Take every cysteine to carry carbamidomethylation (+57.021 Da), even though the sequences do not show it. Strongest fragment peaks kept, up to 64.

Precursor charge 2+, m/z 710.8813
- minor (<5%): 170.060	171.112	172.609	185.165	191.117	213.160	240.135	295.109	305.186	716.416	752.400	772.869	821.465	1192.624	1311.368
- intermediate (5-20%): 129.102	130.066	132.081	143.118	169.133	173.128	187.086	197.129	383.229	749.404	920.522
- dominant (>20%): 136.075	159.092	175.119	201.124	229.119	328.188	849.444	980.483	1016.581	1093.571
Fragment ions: 175.12 (y1), 185.17 (internal-IV-CO), 201.12 (a2), 213.16 (internal-IV), 229.12 (b2), 328.19 (b3), 752.40 (y6), 849.44 (y7), 980.48 (y8), 1093.57 (y9), 1192.62 (y10)
Proposed peptides: {"DIVLMPELSTFR": "99%"}
Modified residues: none | Monoisotopic mass: 1419.7432 Da | Backbone bonds with an ion: 6 of 11 | Protein: Lengsin (LGSN, Q5TDP6) | Position in protein: 146-157 | Protein's organism: Homo sapiens | Neutral mass: 1419.748 Da | Specificity: one end was not made by the enzyme | Order not shown by the fragments: D1-I2, E7-F11

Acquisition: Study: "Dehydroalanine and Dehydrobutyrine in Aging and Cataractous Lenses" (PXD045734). organism=Homo sapiens. Experimental condition: material: lens fiber cells; extract: urea-insoluble fraction; lens region: cortex. Protein cleavage by trypsin. Instrument: Q Exactive (fragmentation by HCD).